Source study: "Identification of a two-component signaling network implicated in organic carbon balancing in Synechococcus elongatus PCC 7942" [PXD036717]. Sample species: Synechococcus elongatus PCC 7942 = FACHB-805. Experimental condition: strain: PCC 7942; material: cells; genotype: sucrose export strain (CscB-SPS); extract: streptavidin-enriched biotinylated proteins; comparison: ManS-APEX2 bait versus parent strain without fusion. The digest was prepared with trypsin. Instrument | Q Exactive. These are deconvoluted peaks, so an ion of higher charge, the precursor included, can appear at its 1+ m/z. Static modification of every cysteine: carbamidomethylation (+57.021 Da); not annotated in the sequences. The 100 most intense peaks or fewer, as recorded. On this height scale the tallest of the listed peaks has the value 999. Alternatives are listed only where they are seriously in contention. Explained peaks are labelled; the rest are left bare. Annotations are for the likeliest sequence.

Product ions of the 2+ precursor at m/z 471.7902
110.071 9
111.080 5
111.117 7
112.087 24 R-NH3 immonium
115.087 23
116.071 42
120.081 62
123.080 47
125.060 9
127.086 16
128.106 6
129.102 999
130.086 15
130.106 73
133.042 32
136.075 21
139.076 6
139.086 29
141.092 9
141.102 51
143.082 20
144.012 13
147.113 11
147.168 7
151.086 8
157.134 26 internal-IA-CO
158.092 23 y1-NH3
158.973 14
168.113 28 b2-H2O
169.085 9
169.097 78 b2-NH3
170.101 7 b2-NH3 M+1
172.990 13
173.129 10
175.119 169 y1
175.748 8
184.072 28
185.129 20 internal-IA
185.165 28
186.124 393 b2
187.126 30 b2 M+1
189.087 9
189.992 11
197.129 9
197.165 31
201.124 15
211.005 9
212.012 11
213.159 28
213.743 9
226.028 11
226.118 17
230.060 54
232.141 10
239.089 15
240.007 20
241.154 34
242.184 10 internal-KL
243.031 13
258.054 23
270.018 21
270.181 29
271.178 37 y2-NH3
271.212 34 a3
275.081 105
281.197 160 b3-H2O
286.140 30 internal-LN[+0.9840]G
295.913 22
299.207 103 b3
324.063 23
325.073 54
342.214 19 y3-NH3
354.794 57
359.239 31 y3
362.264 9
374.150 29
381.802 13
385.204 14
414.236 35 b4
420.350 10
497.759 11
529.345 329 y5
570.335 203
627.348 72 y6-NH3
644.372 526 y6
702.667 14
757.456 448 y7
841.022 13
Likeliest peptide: GKLN[+0.9840]GIALR (99%)
Modifications: deamidation on N4; Bond coverage: 5 of 8; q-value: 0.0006; Observed mass: 941.566 Da; Order not fixed by the main ion series: G1-K2, G5-I6, A7-L8